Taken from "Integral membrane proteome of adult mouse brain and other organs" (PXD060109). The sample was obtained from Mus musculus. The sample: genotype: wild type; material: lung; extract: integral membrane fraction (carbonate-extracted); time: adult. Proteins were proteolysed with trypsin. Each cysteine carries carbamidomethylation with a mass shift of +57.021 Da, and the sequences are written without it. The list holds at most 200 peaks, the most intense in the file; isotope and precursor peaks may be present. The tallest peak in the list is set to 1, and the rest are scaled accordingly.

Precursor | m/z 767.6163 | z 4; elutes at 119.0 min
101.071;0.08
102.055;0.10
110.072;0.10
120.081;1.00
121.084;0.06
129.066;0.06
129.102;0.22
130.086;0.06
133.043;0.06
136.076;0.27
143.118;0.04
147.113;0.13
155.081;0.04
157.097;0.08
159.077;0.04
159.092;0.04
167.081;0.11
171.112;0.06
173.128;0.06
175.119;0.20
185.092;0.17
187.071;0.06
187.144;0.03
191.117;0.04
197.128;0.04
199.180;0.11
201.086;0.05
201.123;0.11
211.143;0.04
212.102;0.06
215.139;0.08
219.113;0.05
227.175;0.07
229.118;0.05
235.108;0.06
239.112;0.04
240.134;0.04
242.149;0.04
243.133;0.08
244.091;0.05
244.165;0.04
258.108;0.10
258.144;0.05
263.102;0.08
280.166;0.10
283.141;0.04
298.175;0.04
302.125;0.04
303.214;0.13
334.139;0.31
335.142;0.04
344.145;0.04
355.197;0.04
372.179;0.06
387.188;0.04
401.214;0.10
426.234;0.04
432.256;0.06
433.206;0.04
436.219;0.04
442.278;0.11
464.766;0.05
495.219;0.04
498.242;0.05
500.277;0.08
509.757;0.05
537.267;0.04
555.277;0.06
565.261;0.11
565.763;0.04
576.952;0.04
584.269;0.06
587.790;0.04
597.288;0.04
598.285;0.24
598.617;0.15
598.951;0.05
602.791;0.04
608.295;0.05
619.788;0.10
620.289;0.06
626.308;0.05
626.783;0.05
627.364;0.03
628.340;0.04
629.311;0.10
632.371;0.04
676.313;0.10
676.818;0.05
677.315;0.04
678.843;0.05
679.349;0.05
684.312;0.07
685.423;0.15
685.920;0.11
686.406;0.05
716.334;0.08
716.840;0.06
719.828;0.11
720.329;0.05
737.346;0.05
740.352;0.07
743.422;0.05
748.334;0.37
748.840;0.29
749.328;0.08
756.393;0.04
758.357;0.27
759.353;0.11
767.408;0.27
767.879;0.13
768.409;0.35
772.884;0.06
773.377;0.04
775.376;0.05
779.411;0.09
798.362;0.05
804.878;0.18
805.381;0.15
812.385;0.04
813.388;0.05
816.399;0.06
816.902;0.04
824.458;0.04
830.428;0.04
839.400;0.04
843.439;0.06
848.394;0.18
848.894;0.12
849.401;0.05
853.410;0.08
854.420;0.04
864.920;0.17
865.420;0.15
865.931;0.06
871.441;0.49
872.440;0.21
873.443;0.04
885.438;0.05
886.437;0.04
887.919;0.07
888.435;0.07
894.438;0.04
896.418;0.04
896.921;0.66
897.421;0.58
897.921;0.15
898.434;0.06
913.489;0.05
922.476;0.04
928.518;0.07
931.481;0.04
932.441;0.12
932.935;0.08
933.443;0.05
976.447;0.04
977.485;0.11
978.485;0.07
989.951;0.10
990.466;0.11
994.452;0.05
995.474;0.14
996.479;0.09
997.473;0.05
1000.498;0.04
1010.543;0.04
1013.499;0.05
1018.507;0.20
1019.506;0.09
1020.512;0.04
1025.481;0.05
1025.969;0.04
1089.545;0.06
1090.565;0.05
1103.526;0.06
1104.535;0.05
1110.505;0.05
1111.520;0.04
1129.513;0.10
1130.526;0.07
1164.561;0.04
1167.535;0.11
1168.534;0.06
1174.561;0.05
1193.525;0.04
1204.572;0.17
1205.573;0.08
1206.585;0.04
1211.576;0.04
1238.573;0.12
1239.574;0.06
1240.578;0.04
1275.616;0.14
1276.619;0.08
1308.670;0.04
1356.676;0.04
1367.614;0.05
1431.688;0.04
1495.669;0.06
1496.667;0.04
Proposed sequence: KEELEELFADAPSLGAEAGDTDM[Oxidation]SIEKR
Estimated probability: 0.99
Formula: C129H207N33O51S
Error: +0.7 ppm
Share of listed intensity explained: 66%
Bonds covered: 25 of 27
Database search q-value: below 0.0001
Protein: Spectrin beta chain, erythrocytic (Sptb, P15508)
Location: 1424-1451
Protein's organism: Mus musculus
Precursor neutral mass: 3066.436 Da
Residues the ladder does not order: K1-E2, S24-I25
Annotated peaks: 175.119 -> y(1) | 303.214 -> y(2) | 432.256 -> y(3) | 632.371 -> y(5) | 779.411 -> y(6) | 894.438 -> y(7) | 995.474 -> y(8) | 498.242 -> y(8)++ | 1110.505 -> y(9) | 1167.535 -> y(10) | 584.269 -> y(10)++ | 1238.573 -> y(11) | 619.788 -> y(11)++ | 1367.614 -> y(12) | 684.312 -> y(12)++ | 719.828 -> y(13)++ | 1495.669 -> y(14) | 748.334 -> y(14)++ | 804.878 -> y(15)++ | 848.394 -> y(16)++ | 896.921 -> y(17)++ | 598.285 -> y(17)+++ | 932.441 -> y(18)++ | 989.951 -> y(19)++ | 1025.481 -> y(20)++ | 258.144 -> b(2) | 387.188 -> b(3) | 500.277 -> b(4) | 629.311 -> b(5) | 758.357 -> b(6) | 871.441 -> b(7) | 436.219 -> b(7)++ | 1018.507 -> b(8) | 509.757 -> b(8)++ | 1089.545 -> b(9) | 1204.572 -> b(10) | 602.791 -> b(10)++ | 1275.616 -> b(11) | 931.481 -> y(8)-CH4SO | 977.485 -> y(8)-H2O | 1103.526 -> y(10)-CH4SO | 1174.561 -> y(11)-CH4SO | 587.790 -> y(11)-CH4SO++ | 716.334 -> y(14)-CH4SO++ | 772.884 -> y(15)-CH4SO++ | 816.399 -> y(16)-CH4SO++ | 839.400 -> y(16)-H2O++ | 864.920 -> y(17)-CH4SO++ | 887.919 -> y(17)-H2O++ | 240.134 -> b(2)-H2O | 185.092 -> b(3)-H2O++ | 740.352 -> b(6)-H2O | 1000.498 -> b(8)-H2O | 101.071 -> int GA-CO | 129.066 -> int GA | 143.118 -> int LG-CO | 159.077 -> int AD-CO | 171.112 -> int LG | 173.128 -> int SL-CO | 187.071 -> int AD | 191.117 -> int FA-CO | 201.086 -> int AE | 201.123 -> int SL | 215.139 -> int EL-CO | 219.113 -> int FA | 242.149 -> int LGA | 243.133 -> int EL | 244.091 -> int AGD | 258.108 -> int ADA | 280.166 -> int PSL-H2O | 298.175 -> int PSL | 334.139 -> int FAD | 355.197 -> int PSLG | 372.179 -> int EEL | 426.234 -> int PSLGA | 555.277 -> int PSLGAE | 102.055 -> E immonium | 120.081 -> F immonium | 121.084 -> F immonium 13C | 335.142 -> int FAD 13C | 598.617 -> y(17)+++ 13C | 598.951 -> y(17)+++ 13C2 | 620.289 -> y(11)++ 13C | 716.840 -> y(14)-CH4SO++ 13C | 720.329 -> y(13)++ 13C | 748.840 -> y(14)++ 13C | 805.381 -> y(15)++ 13C | 816.902 -> y(16)-CH4SO++ 13C | 848.894 -> y(16)++ 13C | 849.401 -> y(16)++ 13C2 | 865.420 -> y(17)-CH4SO++ 13C | 872.440 -> b(7) 13C | 873.443 -> b(7) 13C2 | 897.421 -> y(17)++ 13C | 897.921 -> y(17)++ 13C2 | 932.935 -> y(18)++ 13C | 933.443 -> y(18)++ 13C2 | 978.485 -> y(8)-H2O 13C | 996.479 -> y(8) 13C | 1019.506 -> b(8) 13C | 1020.512 -> b(8) 13C2 | 1104.535 -> y(10)-CH4SO 13C | 1168.534 -> y(10) 13C | 1205.573 -> b(10) 13C | 1206.585 -> b(10) 13C2 | 1239.574 -> y(11) 13C | 1240.578 -> y(11) 13C2 | 1276.619 -> b(11) 13C | 1496.667 -> y(14) 13C